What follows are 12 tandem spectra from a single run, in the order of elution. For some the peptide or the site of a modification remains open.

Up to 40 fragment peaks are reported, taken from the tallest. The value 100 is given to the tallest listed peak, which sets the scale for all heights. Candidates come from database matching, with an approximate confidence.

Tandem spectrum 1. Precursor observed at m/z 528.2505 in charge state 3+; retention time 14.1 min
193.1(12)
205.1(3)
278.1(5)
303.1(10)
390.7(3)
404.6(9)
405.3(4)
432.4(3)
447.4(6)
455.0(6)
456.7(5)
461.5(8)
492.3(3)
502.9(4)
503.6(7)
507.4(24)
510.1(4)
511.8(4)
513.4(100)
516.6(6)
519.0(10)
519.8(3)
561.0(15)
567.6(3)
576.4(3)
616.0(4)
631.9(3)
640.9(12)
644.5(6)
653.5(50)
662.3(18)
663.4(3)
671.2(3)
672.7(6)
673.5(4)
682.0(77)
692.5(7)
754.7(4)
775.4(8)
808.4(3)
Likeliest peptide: (+57.02)-YGGQHAHLTEEQR (70%)
Annotated peaks:
ion	m/z
y(12)^2+	682.0
y(11)^2+	653.5
y(5)	662.3
y(9)^2+	561.0
a(1)	193.1
b(11)^2+	640.9
y(2)	303.1
b(7)^2+	404.6
b(8)^2+	461.5
y(6)	775.4
b(2)	278.1
y(7)^2+	456.7
b(9)^2+	511.8
y(5) isotope	663.4
b(10)^2+	576.4
y(8)^2+	492.3
b(7)	808.4
b(6)	671.2

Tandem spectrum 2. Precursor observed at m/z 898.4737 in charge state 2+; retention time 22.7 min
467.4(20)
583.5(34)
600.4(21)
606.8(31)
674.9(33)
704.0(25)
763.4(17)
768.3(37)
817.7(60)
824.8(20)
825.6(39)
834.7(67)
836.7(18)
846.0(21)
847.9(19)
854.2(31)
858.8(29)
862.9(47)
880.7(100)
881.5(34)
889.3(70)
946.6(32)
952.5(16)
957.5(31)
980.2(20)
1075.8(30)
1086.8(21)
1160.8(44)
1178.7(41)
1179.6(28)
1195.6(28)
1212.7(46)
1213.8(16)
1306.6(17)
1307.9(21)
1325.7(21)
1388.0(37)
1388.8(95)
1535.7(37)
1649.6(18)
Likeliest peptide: VAVEALHENSQKVENK as its M+1 isotope (99%)
Annotated peaks:
ion	m/z
b(13)-17	1388.8
precursor-18^2+	889.3
y(10)	1212.7
b(11)	1178.7
b(6)	583.5
y(8)	946.6
y(10)^2+	606.8
y(9)	1075.8
y(10)-17	1195.6
b(11) isotope	1179.6
y(5)-17	600.4
y(11)	1325.7
y(13)^2+	763.4
y(10) isotope	1213.8

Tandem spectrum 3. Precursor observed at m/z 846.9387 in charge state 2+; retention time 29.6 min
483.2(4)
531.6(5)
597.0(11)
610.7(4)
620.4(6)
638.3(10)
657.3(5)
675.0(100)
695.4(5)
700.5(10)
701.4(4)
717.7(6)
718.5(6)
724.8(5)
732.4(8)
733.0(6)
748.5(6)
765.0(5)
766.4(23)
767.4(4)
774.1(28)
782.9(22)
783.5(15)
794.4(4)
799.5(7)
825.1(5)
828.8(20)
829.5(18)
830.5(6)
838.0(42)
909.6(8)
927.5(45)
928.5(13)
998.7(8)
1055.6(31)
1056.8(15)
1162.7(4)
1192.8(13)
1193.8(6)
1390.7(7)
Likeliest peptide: AGTN(+0.98)GVHGAPLGEVERK (95%)
Annotated peaks:
ion	m/z
y(13)^2+	675.0
y(8)	927.5
precursor-18^2+	838.0
y(10)	1055.6
b(16)^2+ or y(15)-18^2+	774.1
b(9)	766.4
y(15)^2+	782.9
y(10) isotope	1056.8
y(11)	1192.8
y(8) isotope	928.5
y(11)^2+	597.0
b(7)	638.3
y(8)-18	909.6
y(9)	998.7
y(14)^2+	732.4
b(15)	1390.7
y(11) isotope	1193.8
b(7)-18	620.4
y(7)	830.5
b(8)	695.4
b(13)	1162.7
b(6)-18	483.2
b(9) isotope	767.4

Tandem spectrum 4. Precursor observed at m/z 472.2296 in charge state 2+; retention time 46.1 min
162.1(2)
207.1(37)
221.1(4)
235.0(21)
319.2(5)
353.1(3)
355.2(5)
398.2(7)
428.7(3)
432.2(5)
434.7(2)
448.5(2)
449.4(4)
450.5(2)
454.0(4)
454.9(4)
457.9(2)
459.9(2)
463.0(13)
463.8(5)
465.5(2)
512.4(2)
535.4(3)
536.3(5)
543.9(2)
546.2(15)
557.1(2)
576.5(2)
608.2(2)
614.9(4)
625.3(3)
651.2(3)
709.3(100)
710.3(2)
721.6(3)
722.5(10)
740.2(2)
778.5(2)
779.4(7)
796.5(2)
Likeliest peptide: SFYNLD(+57.02)K (50%); else SFYNLDK(+57.02) (25%)
The peaks do not settle the modification site.
Annotated peaks, assuming the first:
ion	m/z
y(5)	709.3
a(2)	207.1
b(2)	235.0
y(4)	546.2
precursor-18^2+	463.0
b(3)	398.2
b(6)-18	779.4
y(2)	319.2
y(3)	432.2
y(5)^2+	355.2
b(5)	625.3
y(6)^2+	428.7
b(5)-17	608.2
y(5) isotope	710.3

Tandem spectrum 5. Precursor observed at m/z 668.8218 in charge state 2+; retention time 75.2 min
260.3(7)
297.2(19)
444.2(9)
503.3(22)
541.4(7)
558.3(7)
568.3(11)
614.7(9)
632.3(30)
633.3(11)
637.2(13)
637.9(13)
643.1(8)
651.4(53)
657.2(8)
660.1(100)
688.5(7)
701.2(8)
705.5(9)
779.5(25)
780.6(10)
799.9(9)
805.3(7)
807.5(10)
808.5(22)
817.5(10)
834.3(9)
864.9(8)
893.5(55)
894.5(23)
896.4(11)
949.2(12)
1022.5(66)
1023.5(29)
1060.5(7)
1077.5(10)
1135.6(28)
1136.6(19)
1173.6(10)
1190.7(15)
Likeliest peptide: (+57.02)-GSIENFENELK (55%)
Annotated peaks:
ion	m/z
precursor-18^2+	660.1
y(8)	1022.5
y(7)	893.5
y(5)	632.3
y(8) isotope	1023.5
y(9)	1135.6
y(6)	779.5
y(7) isotope	894.5
y(4)	503.3
y(9) isotope	1136.6
b(3)-18	297.2
b(10)	1190.7
y(5) isotope	633.3
y(9)^2+	568.3
b(7)-17	817.5
b(9)	1077.5
y(6) isotope	780.6
b(10)-17	1173.6
b(7)	834.3
b(6)	705.5
b(4)	444.2
b(6)-17	688.5
b(5)	558.3
y(2)	260.3
b(9)-17	1060.5
b(5)-17	541.4

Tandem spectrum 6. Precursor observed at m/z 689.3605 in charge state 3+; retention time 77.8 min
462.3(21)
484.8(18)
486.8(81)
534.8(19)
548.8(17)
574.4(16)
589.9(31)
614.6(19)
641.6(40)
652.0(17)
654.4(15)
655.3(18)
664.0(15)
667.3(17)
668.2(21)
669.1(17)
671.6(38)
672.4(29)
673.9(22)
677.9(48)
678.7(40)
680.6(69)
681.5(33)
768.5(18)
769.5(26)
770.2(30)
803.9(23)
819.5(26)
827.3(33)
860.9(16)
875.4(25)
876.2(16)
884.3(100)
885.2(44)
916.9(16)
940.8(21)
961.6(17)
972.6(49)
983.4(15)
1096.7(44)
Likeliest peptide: WLNDGAKPTDTVH(+57.02)NILSK (75%)
Annotated peaks:
ion	m/z
y(16)^2+	884.3
y(11)^2+	641.6
y(15)^2+	827.3
y(16)^3+	589.9
y(14)^2+	769.5
b(14)^2+	803.9
y(17)^2+	940.8
y(8)^2+	484.8
y(6)	768.5
y(5)	574.4
b(16)^2+	916.9
b(9)	983.4

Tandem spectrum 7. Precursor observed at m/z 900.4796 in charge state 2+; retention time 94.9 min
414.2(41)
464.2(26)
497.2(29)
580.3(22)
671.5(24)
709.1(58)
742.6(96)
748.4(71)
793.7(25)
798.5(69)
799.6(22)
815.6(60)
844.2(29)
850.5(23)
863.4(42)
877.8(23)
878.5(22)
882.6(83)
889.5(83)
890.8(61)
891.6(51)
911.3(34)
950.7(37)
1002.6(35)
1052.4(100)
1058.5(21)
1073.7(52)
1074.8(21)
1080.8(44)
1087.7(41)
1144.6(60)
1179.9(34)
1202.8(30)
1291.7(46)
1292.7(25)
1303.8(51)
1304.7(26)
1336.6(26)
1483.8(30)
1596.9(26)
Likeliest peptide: LGPLQFGHSN(+0.98)GQVFLGK (99%)
Annotated peaks:
ion	m/z
b(10)	1052.4
b(14)^2+	742.6
y(7)	748.4
y(15)^2+	815.6
y(11)	1144.6
precursor-18^2+	891.6
y(12)	1291.7
y(8)	863.4
y(10)	1087.7
y(9)	950.7
b(14)	1483.8
y(16)^2+	844.2
b(15)	1596.9
y(4)	464.2
b(13)	1336.6
y(12) isotope	1292.7
b(8)	850.5

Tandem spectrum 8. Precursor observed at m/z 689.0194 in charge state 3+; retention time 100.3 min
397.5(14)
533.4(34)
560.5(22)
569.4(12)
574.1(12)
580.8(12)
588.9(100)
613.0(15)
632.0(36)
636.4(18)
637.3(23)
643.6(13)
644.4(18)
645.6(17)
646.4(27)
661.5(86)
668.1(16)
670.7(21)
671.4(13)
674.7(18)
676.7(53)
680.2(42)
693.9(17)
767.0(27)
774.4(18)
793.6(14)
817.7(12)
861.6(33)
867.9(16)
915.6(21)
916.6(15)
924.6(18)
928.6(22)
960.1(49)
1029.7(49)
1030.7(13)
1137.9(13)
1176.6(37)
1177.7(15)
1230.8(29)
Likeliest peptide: KEAGSAVDAVFESIQN(+0.98)SLAK (85%)
Annotated peaks:
ion	m/z
y(6)	661.5
b(19)^2+	960.1
y(5)	533.4
y(8)	861.6
b(13)^2+	646.4
b(15)^2+	767.0
b(10)	928.6
y(10)-18^2+	560.5
b(18)-18^2+	915.6
y(6)-17	644.4
b(18)^2+	924.6
y(7)	774.4
b(17)^2+	867.9
y(10)^2+	569.4

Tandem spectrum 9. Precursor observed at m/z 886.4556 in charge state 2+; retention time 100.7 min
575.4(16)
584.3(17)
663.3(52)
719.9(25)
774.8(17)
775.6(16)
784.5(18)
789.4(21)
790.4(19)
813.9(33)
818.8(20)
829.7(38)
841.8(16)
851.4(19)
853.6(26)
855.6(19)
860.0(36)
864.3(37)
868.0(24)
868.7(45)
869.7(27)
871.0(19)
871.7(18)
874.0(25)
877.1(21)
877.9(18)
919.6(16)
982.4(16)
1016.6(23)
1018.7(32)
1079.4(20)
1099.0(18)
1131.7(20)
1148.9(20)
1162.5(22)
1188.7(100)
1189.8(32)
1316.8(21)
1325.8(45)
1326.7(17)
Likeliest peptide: (+57.02)-GLEVGQIVESGAEADIK (60%)
Annotated peaks:
ion	m/z
y(16)^2+	829.7
y(10)	1018.7
b(8)	853.6
y(13)	1316.8
y(11)	1131.7
y(5)	575.4
y(9)	919.6

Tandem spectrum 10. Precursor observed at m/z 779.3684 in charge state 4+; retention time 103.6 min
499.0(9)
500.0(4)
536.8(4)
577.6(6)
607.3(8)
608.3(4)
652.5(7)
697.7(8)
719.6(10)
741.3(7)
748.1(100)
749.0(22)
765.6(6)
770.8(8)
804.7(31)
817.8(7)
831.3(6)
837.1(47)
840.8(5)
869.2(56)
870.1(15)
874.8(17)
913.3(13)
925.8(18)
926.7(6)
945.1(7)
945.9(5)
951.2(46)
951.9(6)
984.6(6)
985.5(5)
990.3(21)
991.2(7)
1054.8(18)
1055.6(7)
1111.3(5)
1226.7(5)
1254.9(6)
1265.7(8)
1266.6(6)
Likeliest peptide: YTNDLGTEIEEIEIPEDH(+57.02)LDRAEEAR (35%); else YTNDLGTEIEEIEIPEDHLD(+57.02)RAEEAR (10%); else YTNDLGTEIEEIEIPEDHLDRAE(+57.02)EAR (5%); else YTNDLGTEIEEIEIPEDHLDRAEE(+57.02)AR (5%)
The peaks do not settle the modification site.
Annotated peaks, assuming the first:
ion	m/z
y(12)^2+	748.1
y(14)^2+	869.2
y(21)^3+	837.1
y(24)^3+	951.2
y(13)^2+	804.7
y(16)^2+	990.3
y(15)^2+	925.8
y(17)^2+	1054.8
y(22)^3+	874.8
b(11)	1265.7
b(5)	607.3
b(7)	765.6
b(11) isotope	1266.6
y(21)^2+	1254.9
y(18)^2+	1111.3

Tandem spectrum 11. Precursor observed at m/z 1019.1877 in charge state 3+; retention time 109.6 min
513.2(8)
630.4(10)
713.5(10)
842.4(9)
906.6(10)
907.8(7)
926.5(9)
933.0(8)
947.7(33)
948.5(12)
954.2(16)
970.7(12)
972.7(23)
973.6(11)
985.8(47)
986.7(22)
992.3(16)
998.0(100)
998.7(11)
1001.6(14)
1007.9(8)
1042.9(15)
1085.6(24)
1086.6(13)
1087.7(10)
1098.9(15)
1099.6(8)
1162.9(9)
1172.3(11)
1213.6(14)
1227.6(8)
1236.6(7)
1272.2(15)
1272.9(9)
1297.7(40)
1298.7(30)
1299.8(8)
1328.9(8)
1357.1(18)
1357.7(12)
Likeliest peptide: VDKGLAEEQN(+0.98)GVQLM(+15.99)KPIDNLDNLLDR as its M+1 isotope (90%)
Annotated peaks:
ion	m/z
y(17)^2+	985.8
y(11)	1297.7
y(25)^3+	947.7
y(11) isotope	1298.7
b(10)	1085.6
y(8)	972.7
y(24)^2+	1357.1
b(10) isotope	1086.6
b(9)	970.7
y(8) isotope	973.6
y(5)	630.4
b(7) or y(12)^2+	713.5
b(8) or y(22)-18^3+	842.4
y(21)^2+	1236.6

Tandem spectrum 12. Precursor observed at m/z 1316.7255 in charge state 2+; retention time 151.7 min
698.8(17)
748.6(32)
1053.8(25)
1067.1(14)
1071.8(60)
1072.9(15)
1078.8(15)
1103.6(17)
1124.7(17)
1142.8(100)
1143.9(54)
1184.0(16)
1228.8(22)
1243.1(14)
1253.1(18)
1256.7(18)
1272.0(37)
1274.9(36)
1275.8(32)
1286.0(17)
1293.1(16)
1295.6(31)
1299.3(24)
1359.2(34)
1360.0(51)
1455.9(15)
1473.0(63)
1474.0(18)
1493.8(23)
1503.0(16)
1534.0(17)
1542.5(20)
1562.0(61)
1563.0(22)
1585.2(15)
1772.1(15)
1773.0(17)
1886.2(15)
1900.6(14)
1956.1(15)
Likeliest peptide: unassigned

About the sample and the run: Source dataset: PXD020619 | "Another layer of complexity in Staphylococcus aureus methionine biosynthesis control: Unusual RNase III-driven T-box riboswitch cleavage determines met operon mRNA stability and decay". Organism(s): Staphylococcus aureus subsp. aureus str. Newman. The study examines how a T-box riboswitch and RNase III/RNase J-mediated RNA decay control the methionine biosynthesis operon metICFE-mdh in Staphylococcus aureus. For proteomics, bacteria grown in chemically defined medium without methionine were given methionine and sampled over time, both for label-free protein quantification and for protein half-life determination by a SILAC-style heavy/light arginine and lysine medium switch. Recorded for this sample: strain: Newman; material: cells; medium: chemically defined medium without methionine; treatment: methionine addition after methionine deprivation; dose: 10 mM methionine; time: 60 min after methionine addition; method: Orbitrap Elite, label-free. The protease used was trypsin. Fragmentation by CID. The fragment scans are low resolution (about ±0.5 m/z).